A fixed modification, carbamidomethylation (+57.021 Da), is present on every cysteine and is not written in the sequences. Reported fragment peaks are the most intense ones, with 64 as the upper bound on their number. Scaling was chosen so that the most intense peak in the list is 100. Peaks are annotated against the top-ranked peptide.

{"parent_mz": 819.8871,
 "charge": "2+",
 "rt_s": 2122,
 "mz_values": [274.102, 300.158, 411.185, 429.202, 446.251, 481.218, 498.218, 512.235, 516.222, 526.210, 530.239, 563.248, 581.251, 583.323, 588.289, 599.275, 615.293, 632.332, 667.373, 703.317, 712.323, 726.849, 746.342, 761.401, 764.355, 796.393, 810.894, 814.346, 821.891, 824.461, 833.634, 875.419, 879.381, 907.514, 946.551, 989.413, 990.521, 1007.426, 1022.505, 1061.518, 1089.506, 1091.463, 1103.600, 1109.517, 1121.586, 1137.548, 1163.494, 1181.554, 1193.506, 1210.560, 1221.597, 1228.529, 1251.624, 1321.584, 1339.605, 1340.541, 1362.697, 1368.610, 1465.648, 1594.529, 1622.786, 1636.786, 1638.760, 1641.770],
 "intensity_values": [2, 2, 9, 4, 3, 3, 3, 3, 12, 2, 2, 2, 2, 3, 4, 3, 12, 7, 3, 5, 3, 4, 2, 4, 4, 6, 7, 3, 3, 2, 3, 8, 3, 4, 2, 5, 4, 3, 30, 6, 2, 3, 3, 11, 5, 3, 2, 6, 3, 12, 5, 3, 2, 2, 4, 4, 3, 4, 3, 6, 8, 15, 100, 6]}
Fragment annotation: 300.158 [b3]; 411.185 [b4-18]; 429.202 [b4]; 446.251 [y4]; 512.235 [b5-18]; 530.239 [b5]; 599.275 [b6-18]; 632.332 [y5]; 726.849 [y13^2+]; 746.342 [b7-18]; 764.355 [b7]; 810.894 [p-18^2+]; 875.419 [y8]; 879.381 [b8]; 989.413 [b10-18]; 1007.426 [b10]; 1022.505 [y9]; 1109.517 [y10]; 1193.506 [b11]; 1210.560 [y11]; 1321.584 [y12-18]; 1339.605 [y12]; 1638.760 [p]
What it could be: {"EGLETSFDGAWLEGK": "confident"}
Theoretical neutral mass: 1637.7573 Da
Error: +1.4 ppm
Cleavages seen: 9 of 14
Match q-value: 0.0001
Precursor neutral mass: 1637.760 Da
Order taken from the database: E1-G2, G9-A10, L12-K15

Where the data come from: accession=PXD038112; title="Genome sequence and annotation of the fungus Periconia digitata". Sample: Periconia digitata. Recorded for this sample: strain: Y3 (CNCM I-4278); material: mycelium. Digestion protease: trypsin. Spectrometer: timsTOF Pro.